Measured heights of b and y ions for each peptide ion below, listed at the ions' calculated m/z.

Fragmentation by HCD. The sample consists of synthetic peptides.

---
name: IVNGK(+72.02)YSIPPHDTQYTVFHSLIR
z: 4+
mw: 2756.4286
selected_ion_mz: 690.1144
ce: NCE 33
ms2:
- [175.1190, 27, "y(1)+"]
- [213.1598, 20, "b(2)+"]
- [288.2030, 4, "y(2)+"]
- [313.1927, 4, "y(5)++"]
- [488.3191, 6, "y(4)+"]
- [571.9617, 4, "y(14)+++"]
- [604.3127, 27, "y(15)+++"]
- [625.3780, 9, "y(5)+"]
- [740.3832, 6, "y(12)++"]
- [772.4464, 14, "y(6)+"]
- [808.9126, 15, "y(13)++"]
- [857.4390, 17, "y(14)++"]
- [871.5148, 7, "y(7)+"]
- [905.9654, 100, "y(15)++"]
- [972.5625, 7, "y(8)+"]
- [1087.5551, 10, "y(18)++"]
- [1135.6259, 7, "y(9)+"]

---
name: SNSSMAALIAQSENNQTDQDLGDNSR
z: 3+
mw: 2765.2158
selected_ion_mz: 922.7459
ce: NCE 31
ms2:
- [175.1190, 61, "y(1)+"]
- [202.0822, 18, "b(2)+"]
- [262.1510, 20, "y(2)+"]
- [289.1143, 15, "b(3)+"]
- [331.1668, 8, "y(6)++"]
- [376.1463, 9, "b(4)+"]
- [376.1939, 47, "y(3)+"]
- [491.2209, 18, "y(4)+"]
- [507.1868, 10, "b(5)+"]
- [548.2423, 83, "y(5)+"]
- [578.2239, 7, "b(6)+"]
- [649.2610, 33, "b(7)+"]
- [661.3264, 100, "y(6)+"]
- [762.3451, 26, "b(8)+"]
- [776.3533, 57, "y(7)+"]
- [846.8564, 2, "y(15)++"]
- [875.4291, 18, "b(9)+"]
- [904.4119, 55, "y(8)+"]
- [946.4662, 5, "b(10)+"]
- [1019.4388, 45, "y(9)+"]
- [1059.4883, 3, "y(19)++"]
- [1120.4866, 79, "y(10)+"]
- [1248.5450, 17, "y(11)+"]
- [1290.5995, 78, "b(13)+"]
- [1362.5880, 7, "y(12)+"]
- [1404.6423, 1, "b(14)+"]
- [1605.6736, 2, "y(14)+"]
- [1747.7915, 1, "b(17)+"]
- [1891.8013, 3, "y(17)+"]

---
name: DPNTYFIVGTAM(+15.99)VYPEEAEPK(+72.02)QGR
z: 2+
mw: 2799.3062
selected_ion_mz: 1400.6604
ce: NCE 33
ms2:
- [175.1190, 19, "y(1)+"]
- [327.1299, 9, "b(3)+"]
- [428.1776, 22, "b(4)+"]
- [591.2409, 18, "b(5)+"]
- [657.3679, 65, "y(5)+"]
- [738.3093, 41, "b(6)+"]
- [851.3934, 24, "b(7)+"]
- [857.4476, 15, "y(7)+"]
- [950.4618, 17, "b(8)+"]
- [1212.5854, 100, "y(10)+"]
- [1375.6488, 49, "y(11)+"]
- [1474.7173, 17, "y(12)+"]
- [1621.7527, 14, "y(13)+"]
- [1850.8589, 22, "y(16)+"]

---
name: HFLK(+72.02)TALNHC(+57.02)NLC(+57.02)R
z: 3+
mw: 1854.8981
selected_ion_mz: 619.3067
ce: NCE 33
ms2:
- [175.1190, 26, "y(1)+"]
- [285.1346, 66, "b(2)+"]
- [299.6710, 4, "b(4)++"]
- [350.1949, 5, "b(5)++"]
- [398.2187, 11, "b(3)+"]
- [487.2082, 36, "y(7)++"]
- [567.8063, 5, "b(9)++"]
- [647.8217, 100, "b(10)++"]
- [699.3824, 11, "b(5)+"]
- [770.4196, 21, "b(6)+"]
- [883.5036, 12, "b(7)+"]
- [973.4091, 37, "y(7)+"]
- [997.5466, 19, "b(8)+"]

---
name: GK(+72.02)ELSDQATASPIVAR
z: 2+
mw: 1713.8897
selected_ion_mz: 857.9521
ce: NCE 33
ms2:
- [175.1190, 54, "y(1)+"]
- [246.1561, 23, "y(2)+"]
- [258.1448, 97, "b(2)+"]
- [345.2245, 15, "y(3)+"]
- [387.1874, 87, "b(3)+"]
- [458.3085, 3, "y(4)+"]
- [500.2715, 9, "b(4)+"]
- [555.3613, 49, "y(5)+"]
- [587.3035, 5, "b(5)+"]
- [642.3933, 41, "y(6)+"]
- [713.4304, 34, "y(7)+"]
- [814.4781, 80, "y(8)+"]
- [885.5153, 72, "y(9)+"]
- [1013.5738, 53, "y(10)+"]
- [1128.6007, 42, "y(11)+"]
- [1215.6328, 100, "y(12)+"]
- [1257.5957, 3, "b(12)+"]
- [1328.7168, 33, "y(13)+"]
- [1457.7594, 24, "y(14)+"]

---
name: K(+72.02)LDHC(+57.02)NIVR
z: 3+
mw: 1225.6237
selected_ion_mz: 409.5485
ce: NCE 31
ms2:
- [175.1190, 100, "y(1)+"]
- [194.1394, 1, "y(3)++"]
- [274.1874, 69, "y(2)+"]
- [283.6503, 19, "b(4)++"]
- [314.2074, 21, "b(2)+"]
- [387.2714, 60, "y(3)+"]
- [429.2344, 21, "b(3)+"]
- [501.3144, 91, "y(4)+"]
- [566.2933, 36, "b(4)+"]

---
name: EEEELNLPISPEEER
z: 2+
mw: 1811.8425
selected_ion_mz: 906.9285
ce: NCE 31
ms2:
- [175.1190, 27, "y(1)+"]
- [259.0925, 23, "b(2)+"]
- [304.1616, 5, "y(2)+"]
- [388.1351, 9, "b(3)+"]
- [430.2114, 3, "y(7)++"]
- [433.2041, 4, "y(3)+"]
- [517.1777, 8, "b(4)+"]
- [592.3013, 1, "y(10)++"]
- [630.2617, 7, "b(5)+"]
- [659.2995, 20, "y(5)+"]
- [744.3046, 4, "b(6)+"]
- [746.3315, 16, "y(6)+"]
- [842.4072, 1, "y(14)++"]
- [857.3887, 8, "b(7)+"]
- [859.4156, 2, "y(7)+"]
- [956.4683, 100, "y(8)+"]
- [1069.5524, 11, "y(9)+"]
- [1183.5953, 16, "y(10)+"]
- [1296.6794, 7, "y(11)+"]
- [1425.7220, 2, "y(12)+"]

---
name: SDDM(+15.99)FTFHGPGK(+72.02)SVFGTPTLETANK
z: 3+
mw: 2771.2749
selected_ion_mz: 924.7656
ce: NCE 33
ms2:
- [147.1128, 15, "y(1)+"]
- [203.0663, 16, "b(2)+"]
- [261.1557, 20, "y(2)+"]
- [318.0932, 36, "b(3)+"]
- [332.1928, 8, "y(3)+"]
- [433.2405, 38, "y(4)+"]
- [437.2375, 19, "y(8)++"]
- [465.1286, 21, "b(4)+"]
- [487.7613, 6, "y(9)++"]
- [562.2831, 20, "y(5)+"]
- [612.1970, 6, "b(5)+"]
- [675.3672, 12, "y(6)+"]
- [713.2447, 4, "b(6)+"]
- [776.4149, 9, "y(7)+"]
- [873.4677, 100, "y(8)+"]
- [888.4623, 8, "y(17)++"]
- [974.5153, 13, "y(9)+"]
- [997.3720, 8, "b(8)+"]
- [1031.5367, 64, "y(10)+"]
- [1054.3934, 7, "b(9)+"]
- [1178.6052, 75, "y(11)+"]
- [1208.4677, 11, "b(11)+"]
- [1277.6736, 7, "y(12)+"]
- [1364.7056, 15, "y(13)+"]
- [1408.5837, 9, "b(12)+"]
- [1495.6158, 8, "b(13)+"]
- [1594.6842, 8, "b(14)+"]

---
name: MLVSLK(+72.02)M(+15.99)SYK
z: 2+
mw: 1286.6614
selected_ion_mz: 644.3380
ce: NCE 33
ms2:
- [147.1128, 16, "y(1)+"]
- [245.1318, 100, "b(2)+"]
- [310.1761, 5, "y(2)+"]
- [344.2002, 12, "b(3)+"]
- [397.2082, 13, "y(3)+"]
- [431.2323, 4, "b(4)+"]
- [446.2375, 3, "b(7)++"]
- [472.7415, 4, "y(7)++"]
- [544.2436, 20, "y(4)+"]
- [744.3597, 32, "y(5)+"]
- [857.4437, 22, "y(6)+"]
- [944.4758, 87, "y(7)+"]
- [1156.6282, 7, "y(9)+"]

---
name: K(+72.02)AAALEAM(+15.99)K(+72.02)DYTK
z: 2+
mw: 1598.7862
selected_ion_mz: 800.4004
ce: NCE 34
ms2:
- [147.1128, 37, "y(1)+"]
- [248.1605, 11, "y(2)+"]
- [272.1605, 53, "b(2)+"]
- [343.1976, 100, "b(3)+"]
- [411.2238, 17, "y(3)+"]
- [414.2347, 21, "b(4)+"]
- [526.2507, 19, "y(4)+"]
- [726.3668, 19, "y(5)+"]
- [873.4022, 11, "y(6)+"]
- [944.4393, 28, "y(7)+"]
- [1073.4819, 26, "y(8)+"]
- [1186.5660, 17, "y(9)+"]
- [1257.6031, 18, "y(10)+"]
- [1328.6403, 20, "y(11)+"]
- [1453.6879, 6, "b(12)+"]